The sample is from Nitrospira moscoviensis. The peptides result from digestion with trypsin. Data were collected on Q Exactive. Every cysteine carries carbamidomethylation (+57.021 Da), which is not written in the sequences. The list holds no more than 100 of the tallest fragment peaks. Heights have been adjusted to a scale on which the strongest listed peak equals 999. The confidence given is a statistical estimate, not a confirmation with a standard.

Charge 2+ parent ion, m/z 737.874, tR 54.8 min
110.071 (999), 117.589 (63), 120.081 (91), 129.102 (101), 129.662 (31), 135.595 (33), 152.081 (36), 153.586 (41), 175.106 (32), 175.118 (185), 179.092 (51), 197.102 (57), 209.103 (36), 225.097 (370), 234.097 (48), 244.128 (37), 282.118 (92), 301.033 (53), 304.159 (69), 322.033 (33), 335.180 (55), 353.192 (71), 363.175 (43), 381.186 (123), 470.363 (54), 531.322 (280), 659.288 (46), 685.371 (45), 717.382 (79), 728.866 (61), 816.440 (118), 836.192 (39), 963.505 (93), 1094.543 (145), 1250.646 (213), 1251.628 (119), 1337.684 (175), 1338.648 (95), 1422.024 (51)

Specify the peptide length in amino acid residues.
It has 14 residues.

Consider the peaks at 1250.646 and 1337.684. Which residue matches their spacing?
Peak-to-peak difference 87.038; matches serine (S), residue mass 87.032.

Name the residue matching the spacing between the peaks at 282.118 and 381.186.
Delta = 99.068; match: valine (V) (residue mass 99.068).

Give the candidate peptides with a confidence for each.
HSGVMFVADVAVSR (confident)

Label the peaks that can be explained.
m/z 175.12: y1
m/z 531.32: y5
m/z 717.38: y7
m/z 1250.65: y12
m/z 1337.68: y13
m/z 225.10: b2
m/z 282.12: b3
m/z 381.19: b4
m/z 659.29: b6
m/z 363.18: b4-H2O
m/z 197.10: a2
m/z 353.19: a4
m/z 728.87: parent-H2O 2+
m/z 244.13: internal-SGV
m/z 110.07: immonium H
m/z 120.08: immonium F

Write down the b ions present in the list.
b2, b3, b4 and b6.